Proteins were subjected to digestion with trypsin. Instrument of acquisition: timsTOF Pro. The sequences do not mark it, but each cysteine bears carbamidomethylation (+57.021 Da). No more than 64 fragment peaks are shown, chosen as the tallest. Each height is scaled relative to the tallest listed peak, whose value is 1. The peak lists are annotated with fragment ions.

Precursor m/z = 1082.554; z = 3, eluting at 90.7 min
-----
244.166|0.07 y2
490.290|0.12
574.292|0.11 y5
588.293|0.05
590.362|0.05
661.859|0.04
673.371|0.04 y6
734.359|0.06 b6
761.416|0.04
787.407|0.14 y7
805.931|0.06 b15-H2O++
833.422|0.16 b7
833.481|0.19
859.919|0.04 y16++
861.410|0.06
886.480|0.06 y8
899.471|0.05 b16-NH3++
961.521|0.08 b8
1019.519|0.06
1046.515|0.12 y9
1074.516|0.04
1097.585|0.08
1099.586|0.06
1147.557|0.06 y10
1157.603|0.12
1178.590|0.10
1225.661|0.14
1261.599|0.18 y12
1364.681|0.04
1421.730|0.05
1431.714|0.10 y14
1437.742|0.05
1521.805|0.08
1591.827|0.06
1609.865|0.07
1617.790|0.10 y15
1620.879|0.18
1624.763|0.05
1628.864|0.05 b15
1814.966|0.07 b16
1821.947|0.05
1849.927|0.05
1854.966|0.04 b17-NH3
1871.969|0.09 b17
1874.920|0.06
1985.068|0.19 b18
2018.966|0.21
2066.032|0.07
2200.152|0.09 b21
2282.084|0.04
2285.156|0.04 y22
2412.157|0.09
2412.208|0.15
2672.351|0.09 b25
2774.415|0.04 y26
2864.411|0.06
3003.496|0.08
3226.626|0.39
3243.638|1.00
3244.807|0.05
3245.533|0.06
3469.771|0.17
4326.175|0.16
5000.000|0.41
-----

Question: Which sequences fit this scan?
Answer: VCVLDFVKPTPIGTTWGLGGTCVNVGCIPK, secure, 99%
Probable co-eluting peptide: TVVIYGHLDVQPAQVSDGWDTEPFVLTEK (3+, m/z 1081.88): y4 490.290, y7 833.481, y10 1178.590, b11 1225.661, y11 1364.681, b14 1521.805, b15 1620.879, y18 2018.966, b19 2066.032